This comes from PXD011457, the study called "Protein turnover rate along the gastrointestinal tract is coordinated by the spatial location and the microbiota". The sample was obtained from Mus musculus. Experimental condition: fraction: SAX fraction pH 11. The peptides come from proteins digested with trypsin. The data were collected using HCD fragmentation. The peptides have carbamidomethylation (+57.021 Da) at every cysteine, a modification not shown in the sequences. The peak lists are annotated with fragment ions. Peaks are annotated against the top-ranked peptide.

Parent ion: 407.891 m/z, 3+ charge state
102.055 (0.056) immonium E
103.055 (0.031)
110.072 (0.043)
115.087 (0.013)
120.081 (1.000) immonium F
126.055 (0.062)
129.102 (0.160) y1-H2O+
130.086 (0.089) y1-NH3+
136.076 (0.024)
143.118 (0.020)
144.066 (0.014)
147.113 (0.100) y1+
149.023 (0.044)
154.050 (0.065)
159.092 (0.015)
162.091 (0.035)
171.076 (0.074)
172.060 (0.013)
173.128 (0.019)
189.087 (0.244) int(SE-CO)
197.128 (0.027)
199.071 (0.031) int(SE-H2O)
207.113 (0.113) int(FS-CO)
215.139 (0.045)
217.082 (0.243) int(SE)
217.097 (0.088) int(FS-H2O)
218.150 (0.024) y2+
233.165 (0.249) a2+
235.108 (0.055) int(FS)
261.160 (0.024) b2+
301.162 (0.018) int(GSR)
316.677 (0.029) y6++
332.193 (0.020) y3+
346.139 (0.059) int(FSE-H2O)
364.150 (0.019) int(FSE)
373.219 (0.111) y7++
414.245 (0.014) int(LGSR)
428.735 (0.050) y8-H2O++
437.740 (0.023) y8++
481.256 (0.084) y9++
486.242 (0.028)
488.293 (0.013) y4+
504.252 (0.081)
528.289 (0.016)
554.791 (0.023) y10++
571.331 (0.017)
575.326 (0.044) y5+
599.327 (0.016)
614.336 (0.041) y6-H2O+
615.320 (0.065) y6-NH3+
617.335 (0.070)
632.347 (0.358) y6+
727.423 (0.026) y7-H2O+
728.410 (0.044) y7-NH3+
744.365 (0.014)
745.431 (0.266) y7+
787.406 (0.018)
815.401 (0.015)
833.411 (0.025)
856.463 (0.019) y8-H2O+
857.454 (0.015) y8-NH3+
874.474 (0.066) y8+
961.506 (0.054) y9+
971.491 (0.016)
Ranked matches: {"LFSELGSRNAK": "very high, 99%"}
PTMs: none
Calculated mass: 1220.6513 Da
Bond coverage: 10 of 10
Organism: Mus musculus